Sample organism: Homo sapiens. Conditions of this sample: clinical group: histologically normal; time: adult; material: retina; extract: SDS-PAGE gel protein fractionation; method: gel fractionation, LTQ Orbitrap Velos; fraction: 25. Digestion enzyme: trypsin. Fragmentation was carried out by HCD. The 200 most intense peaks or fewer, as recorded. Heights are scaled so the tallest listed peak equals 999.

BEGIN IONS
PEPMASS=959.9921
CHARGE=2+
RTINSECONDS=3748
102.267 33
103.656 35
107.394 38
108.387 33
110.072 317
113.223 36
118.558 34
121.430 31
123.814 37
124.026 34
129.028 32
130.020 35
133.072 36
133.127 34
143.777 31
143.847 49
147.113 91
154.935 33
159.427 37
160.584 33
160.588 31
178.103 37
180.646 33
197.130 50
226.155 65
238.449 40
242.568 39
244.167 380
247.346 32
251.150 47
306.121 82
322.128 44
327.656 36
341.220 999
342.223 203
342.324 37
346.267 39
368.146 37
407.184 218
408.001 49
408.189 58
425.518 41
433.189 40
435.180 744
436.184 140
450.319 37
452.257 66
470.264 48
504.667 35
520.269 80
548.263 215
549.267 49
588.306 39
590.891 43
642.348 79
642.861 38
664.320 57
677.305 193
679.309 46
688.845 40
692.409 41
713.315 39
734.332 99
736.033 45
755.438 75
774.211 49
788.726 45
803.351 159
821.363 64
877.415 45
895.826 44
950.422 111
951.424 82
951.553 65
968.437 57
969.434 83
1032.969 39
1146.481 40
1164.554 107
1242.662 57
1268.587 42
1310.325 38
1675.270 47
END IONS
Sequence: (-17.03)-QWHLEGSFPVLATEPPK
Confidence: 0.90
Mods: cyclisation to pyroglutamate on the N-terminus | Bonds covered: 12 of 16 | Source protein: Beta-crystallin B1 (CRYBB1, P53674) | Residues: 236-252 | Species: Homo sapiens
Assigned peaks: 110.072 is imm H, 147.113 is y1, 197.130 is int(PV), 226.155 is y2-H2O, 244.167 is y2, 251.150 is int(HL), 341.220 is y3, 342.223 is y3 iso1, 407.184 is a3, 408.189 is a3 iso1, 435.180 is b3, 436.184 is b3 iso1, 452.257 is y4-H2O, 470.264 is y4, 520.269 is a4, 548.263 is b4, 549.267 is b4 iso1, 642.348 is y6, 677.305 is b5, 734.332 is b6, 755.438 is y7, 803.351 is b7-H2O, 821.363 is b7, 950.422 is b8-H2O, 951.424 is b8-H2O iso1, 951.553 is y9, 968.437 is b8, 1164.554 is b10